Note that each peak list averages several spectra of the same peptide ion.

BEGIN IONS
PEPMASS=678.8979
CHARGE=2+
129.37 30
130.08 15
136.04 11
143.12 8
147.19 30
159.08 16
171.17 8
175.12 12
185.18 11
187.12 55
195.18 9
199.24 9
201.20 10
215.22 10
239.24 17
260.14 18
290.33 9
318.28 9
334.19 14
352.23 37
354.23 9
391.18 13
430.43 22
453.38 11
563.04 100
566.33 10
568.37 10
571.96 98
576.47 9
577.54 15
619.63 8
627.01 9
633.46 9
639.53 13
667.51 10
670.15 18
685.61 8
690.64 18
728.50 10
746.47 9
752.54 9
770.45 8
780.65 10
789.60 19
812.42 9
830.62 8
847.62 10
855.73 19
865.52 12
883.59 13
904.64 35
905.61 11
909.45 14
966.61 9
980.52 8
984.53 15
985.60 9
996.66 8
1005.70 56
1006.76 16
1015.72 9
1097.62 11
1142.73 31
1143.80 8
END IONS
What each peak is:
y1 +K 147.19
y2 +L 260.14
y4 +GL 430.43
y5 +F 577.54
y6 +L 690.64
y7 +V 789.60
y8 +D 904.64
y9 +T 1005.70
y10 +H 1142.73
y10++ 571.96
b2 +TI 215.22
b3 +H 352.23
b4 +T 453.38
b5 +D 568.37
b6 +V 667.51
b9 +LFG 984.53
b10 +L 1097.62
y10-H2O++ 563.04
b9-H2O 966.61
a2 187.12
a7 752.54
precursor-H2O++ 670.15
y8 isotope 905.61
b9 isotope 985.60
y9 isotope 1006.76
y10 isotope 1143.80
ID: TIHTDVLFGLLK
Probability: 99%
Also possible: nothing close
Mods: none
Calculated mass: 1355.7813 Da
Bond coverage: 10 of 11

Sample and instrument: Source species: Zea mays. Fragmentation: HCD. Fragment tolerance: 0.5 m/z.